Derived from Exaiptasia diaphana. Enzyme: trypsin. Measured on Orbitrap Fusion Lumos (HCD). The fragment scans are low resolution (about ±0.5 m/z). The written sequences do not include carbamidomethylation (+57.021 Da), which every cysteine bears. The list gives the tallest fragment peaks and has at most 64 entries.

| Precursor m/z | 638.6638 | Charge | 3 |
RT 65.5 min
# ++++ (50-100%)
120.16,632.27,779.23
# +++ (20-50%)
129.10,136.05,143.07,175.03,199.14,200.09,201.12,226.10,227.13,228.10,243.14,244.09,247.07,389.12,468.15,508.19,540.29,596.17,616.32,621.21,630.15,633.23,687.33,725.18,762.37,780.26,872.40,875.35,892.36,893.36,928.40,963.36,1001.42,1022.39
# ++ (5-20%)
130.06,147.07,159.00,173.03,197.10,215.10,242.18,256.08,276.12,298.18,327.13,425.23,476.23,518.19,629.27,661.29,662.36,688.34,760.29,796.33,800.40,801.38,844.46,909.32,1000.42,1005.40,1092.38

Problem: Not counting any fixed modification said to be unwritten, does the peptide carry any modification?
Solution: No, nothing to report.

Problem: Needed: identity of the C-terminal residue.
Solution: R = arginine.

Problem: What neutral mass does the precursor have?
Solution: M = (m/z − 1.00728) × 3 = 1912.970 Da.

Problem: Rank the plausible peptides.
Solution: LLPQNQQEAIFNEVDR, confident, 99%

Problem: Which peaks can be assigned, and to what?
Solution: 120.16: immonium F, 175.03: y1, 199.14: a2, 389.12: y3, 476.23: b8 2+, 518.19: y4, 632.27: y5, 633.23: y5 iso1, 779.23: y6, 780.26: y6 iso1, 796.33: y13 2+, 844.46: y14 2+, 875.35: y7-NH3, 892.36: y7, 893.36: y7 iso1, 963.36: y8, 1022.39: b9, 1092.38: y9

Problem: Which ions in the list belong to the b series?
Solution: b8 and b9.

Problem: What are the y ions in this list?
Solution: y1, y3, y4, y5, y6, y7, y8, y9, y13 and y14.

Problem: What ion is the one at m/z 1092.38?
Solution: What appears at m/z 1092.38 is y9, namely the last 9 residues (EAIFNEVDR), charge 1+.